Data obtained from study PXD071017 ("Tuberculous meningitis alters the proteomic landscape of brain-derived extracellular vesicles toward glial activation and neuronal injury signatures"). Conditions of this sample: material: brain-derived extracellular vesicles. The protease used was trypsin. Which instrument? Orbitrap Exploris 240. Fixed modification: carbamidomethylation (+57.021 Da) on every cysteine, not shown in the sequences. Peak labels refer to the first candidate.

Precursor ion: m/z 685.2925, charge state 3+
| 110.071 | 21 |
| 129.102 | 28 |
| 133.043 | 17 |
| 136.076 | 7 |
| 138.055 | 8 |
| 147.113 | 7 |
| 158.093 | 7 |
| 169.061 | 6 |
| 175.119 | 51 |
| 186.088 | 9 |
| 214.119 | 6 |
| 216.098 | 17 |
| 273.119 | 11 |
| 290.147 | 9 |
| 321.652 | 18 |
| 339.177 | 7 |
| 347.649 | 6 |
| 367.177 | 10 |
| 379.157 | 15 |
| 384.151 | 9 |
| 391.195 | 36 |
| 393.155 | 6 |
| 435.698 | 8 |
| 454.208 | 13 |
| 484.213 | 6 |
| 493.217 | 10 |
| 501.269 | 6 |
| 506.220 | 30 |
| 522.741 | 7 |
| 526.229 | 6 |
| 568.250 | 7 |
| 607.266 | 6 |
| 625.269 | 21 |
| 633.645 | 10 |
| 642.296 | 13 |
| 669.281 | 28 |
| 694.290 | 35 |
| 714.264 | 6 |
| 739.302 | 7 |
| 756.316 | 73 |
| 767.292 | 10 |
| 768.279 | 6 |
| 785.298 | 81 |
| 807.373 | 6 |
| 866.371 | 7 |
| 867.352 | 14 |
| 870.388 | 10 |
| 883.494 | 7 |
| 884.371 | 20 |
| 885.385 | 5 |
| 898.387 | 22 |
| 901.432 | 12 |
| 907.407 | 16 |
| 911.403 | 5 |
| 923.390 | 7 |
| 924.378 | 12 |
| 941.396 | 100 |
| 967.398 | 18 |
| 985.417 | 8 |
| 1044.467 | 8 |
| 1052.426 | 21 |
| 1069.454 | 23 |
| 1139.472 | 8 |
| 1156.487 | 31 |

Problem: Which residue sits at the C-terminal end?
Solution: R, that is, arginine.

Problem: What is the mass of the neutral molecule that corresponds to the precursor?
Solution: Neutral mass: 2052.856 Da; formula: (m/z − 1.00728) × 3.

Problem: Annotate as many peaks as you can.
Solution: y1 175.119 | y2 290.147 | y3 391.195 | y4 506.220 | y5 669.281 | y6 756.316 | y7 884.371 | y8 941.396 | y9 1069.454 | y10 1156.487 | b4 367.177 | b5 454.208 | b7 568.250 | b8 625.269 | b9 785.298 | b9(2+) 393.155 | b10 898.387 | b11 985.417 | b11(2+) 493.217 | y1-17 158.093 | y2-17 273.119 | y7-18 866.371 | y7-17 867.352 | y8-18 923.390 | y8-17 924.378 | y9-17 1052.426 | y9-18(2+) 526.229 | y10-17 1139.472 | b8-18 607.266 | b9-18 767.292 | b9-18(2+) 384.151 | b11-18 967.398 | b11-18(2+) 484.213 | a4 339.177 | a10 870.388 | internal QG 186.088 | internal SQ 216.098 | imm. H 110.071 | imm. C(cam) 133.043 | imm. Y 136.076

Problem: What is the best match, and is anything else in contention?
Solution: ATGHSGGGCISQGQSYDTDR
Conf.: secure, 99%

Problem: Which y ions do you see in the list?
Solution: y1, y2, y3, y4, y5, y6, y7, y8, y9 and y10.

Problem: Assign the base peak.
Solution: The identity of the m/z 941.396 peak is y8: the last 8 residues (GQSYDTDR), charge 1+.

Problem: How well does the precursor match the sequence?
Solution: The calculated m/z comes out at 685.2925, for an error of +0.1 ppm.

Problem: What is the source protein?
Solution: protein-ribulosamine 3-kinase (FN3KRP, G1TCX1), residues 16 to 35.